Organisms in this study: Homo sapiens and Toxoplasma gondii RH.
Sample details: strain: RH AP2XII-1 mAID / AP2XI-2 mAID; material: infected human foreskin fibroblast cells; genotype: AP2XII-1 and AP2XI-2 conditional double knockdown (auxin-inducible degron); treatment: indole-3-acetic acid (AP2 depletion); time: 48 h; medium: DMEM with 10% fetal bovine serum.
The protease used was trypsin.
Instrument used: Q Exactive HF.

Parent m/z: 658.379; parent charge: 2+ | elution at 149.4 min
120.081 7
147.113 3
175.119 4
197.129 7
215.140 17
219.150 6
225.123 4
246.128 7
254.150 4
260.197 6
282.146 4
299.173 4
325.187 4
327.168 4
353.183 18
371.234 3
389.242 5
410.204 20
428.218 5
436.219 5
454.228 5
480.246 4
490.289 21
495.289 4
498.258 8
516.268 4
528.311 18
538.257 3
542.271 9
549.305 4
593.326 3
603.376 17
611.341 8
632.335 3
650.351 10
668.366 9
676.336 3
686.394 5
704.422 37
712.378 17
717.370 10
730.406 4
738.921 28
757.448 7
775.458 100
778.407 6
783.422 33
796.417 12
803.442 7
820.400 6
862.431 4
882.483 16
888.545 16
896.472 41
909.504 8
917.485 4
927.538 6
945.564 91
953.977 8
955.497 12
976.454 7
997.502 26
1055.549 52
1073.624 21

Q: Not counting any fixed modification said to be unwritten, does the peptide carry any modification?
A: No, there is none to report.

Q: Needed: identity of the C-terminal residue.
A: K = lysine.

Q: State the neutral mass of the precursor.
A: Neutral mass: 1314.743 Da; formula: (m/z − 1.00728) × 2.

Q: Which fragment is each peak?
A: 147.113 (y1), 260.197 (y2), 389.242 (y3), 490.289 (y4), 603.376 (y5), 704.422 (y6), 775.458 (y7), 888.545 (y8), 945.564 (y9), 1073.624 (y10), 428.218 (b4), 371.234 (y3-H2O), 757.448 (y7-H2O), 528.311 (y10-H2O++), 225.123 (b2-H2O), 353.183 (b3-H2O), 410.204 (b4-H2O), 909.504 (b9-H2O), 215.140 (a2), 299.173 (internal IQG)

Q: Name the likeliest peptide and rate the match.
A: EIQGIATLTELK [confident]

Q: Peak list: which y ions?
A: y1, y2, y3, y4, y5, y6, y7, y8, y9 and y10.

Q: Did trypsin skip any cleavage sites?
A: Zero missed sites.

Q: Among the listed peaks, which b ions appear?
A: b4.

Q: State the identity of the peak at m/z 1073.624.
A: The peak at m/z 1073.624 belongs to y10, i.e. the last 10 residues (QGIATLTELK), charge 1+.